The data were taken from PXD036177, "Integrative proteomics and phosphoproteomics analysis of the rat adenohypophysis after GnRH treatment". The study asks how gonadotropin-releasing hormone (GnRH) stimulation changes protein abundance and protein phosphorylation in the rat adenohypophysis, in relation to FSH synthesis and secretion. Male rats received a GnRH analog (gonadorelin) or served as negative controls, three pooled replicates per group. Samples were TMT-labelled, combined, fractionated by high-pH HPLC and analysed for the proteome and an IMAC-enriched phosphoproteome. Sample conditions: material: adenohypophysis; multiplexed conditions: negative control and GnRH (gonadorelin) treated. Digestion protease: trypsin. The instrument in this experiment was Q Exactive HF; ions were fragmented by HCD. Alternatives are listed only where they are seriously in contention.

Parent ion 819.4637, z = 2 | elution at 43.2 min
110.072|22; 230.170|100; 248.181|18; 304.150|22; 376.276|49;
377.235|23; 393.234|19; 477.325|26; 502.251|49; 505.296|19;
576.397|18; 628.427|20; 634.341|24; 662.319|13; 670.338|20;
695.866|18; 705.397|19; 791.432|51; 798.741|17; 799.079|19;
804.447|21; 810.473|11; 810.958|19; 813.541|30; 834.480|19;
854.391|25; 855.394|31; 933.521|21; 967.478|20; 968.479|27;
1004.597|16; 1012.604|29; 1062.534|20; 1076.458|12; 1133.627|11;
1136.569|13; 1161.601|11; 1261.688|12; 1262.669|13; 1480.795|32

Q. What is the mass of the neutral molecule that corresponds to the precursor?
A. It is 1636.913 Da, since (m/z − 1.00728) × 2 gives that value.

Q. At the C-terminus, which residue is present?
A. Lysine [K].

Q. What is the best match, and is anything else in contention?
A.
* [TMT6plex]-FQEAVEEVTK[TMT6plex] (prob. 0.99)

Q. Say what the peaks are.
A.
230.170	intact tag
376.276	y1
477.325	y2
634.341	b3
377.235	b1
804.447	b5
1062.534	b7
505.296	b2
834.480	y5
576.397	y3
1261.688	y9
1161.601	b8
1133.627	y8

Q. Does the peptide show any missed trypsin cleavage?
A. Count: 0.

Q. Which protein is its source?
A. Endoplasmic reticulum mannosyl-oligosaccharide 1,2-alpha-mannosidase (Man1b1, B2GUY0), residues 375 to 384.

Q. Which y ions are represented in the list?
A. y1, y2, y3, y5, y8 and y9.